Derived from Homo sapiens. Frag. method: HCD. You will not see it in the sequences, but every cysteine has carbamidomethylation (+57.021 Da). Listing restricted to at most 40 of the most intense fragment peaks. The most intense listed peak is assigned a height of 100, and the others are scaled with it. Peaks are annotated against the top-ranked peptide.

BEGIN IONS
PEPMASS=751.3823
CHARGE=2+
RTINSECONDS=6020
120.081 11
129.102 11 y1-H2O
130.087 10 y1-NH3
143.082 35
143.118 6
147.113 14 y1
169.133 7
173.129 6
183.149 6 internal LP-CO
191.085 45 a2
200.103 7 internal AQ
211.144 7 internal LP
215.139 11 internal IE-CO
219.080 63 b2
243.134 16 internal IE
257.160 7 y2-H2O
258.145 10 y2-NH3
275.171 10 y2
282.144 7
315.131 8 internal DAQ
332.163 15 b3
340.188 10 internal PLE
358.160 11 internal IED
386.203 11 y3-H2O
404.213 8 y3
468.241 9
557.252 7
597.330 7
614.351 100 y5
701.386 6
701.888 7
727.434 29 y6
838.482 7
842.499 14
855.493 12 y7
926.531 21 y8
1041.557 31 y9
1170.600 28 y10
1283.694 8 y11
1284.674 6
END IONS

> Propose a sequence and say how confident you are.
SMIEDAQLPLEQK (confidence 99%)

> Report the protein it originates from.
Ras GTPase-activating-like protein IQGAP2 (IQGAP2, Q13576), residues 1358 to 1370.